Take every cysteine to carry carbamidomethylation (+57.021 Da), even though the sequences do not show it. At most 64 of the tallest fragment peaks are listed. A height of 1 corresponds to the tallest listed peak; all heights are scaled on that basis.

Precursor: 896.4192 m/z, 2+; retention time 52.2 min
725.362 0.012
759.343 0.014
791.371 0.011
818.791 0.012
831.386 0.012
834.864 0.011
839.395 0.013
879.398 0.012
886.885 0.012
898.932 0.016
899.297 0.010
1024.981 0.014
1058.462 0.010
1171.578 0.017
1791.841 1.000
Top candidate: NPLREDAFDITDEEK
Reliability: 60%
Observed mass: 1790.824 Da
Identified fragments:
725.362 0.012 = b6+
759.343 0.014 = ?
791.371 0.011 = ?
818.791 0.012 = ?
831.386 0.012 = y7-H2O+
834.864 0.011 = ?
839.395 0.013 = y14++
879.398 0.012 = ?
886.885 0.012 = ?
898.932 0.016 = ?
899.297 0.010 = ?
1024.981 0.014 = ?
1058.462 0.010 = ?
1171.578 0.017 = b10+
1791.841 1.000 = p+

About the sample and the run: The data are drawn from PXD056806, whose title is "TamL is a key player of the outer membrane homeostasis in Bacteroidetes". Sample from Flavobacterium johnsoniae. Experimental condition: medium: CYE medium. Cleavage enzyme: trypsin. Acquired on timsTOF Pro.